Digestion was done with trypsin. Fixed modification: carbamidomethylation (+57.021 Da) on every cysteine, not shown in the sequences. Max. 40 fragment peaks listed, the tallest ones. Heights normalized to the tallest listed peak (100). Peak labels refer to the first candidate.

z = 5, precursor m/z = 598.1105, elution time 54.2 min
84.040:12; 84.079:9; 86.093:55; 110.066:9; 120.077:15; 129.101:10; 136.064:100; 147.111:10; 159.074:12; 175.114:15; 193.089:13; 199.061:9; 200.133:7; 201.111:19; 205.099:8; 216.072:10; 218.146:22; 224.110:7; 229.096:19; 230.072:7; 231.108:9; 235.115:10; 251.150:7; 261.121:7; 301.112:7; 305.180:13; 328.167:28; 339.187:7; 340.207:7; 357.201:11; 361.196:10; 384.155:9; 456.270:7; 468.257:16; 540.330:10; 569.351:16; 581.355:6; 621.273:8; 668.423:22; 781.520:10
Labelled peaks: immonium K-NH3 (84.079), y1-H2O (129.101), y1 (147.111), y2 (218.146), internal DNA (301.112), y3 (305.180), internal PMV (328.167), b3-H2O (339.187), b3 (357.201), internal YGY (384.155), b4 (456.270), y4 (468.257), internal PMVLV (540.330), b5 (569.351), y5 (581.355), b6 (668.423), b7 (781.520)
Peptide: KPMVLVILDGYGYREDQQDNAIYSAK
Reliability: fairly confident, 90%
Modified residues: none | Theoretical neutral mass: 2985.4906 Da | Mass error: +8.5 ppm | Matched intensity: 36% | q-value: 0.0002 | Residues whose order the peaks leave open: K1-M3, L8-A21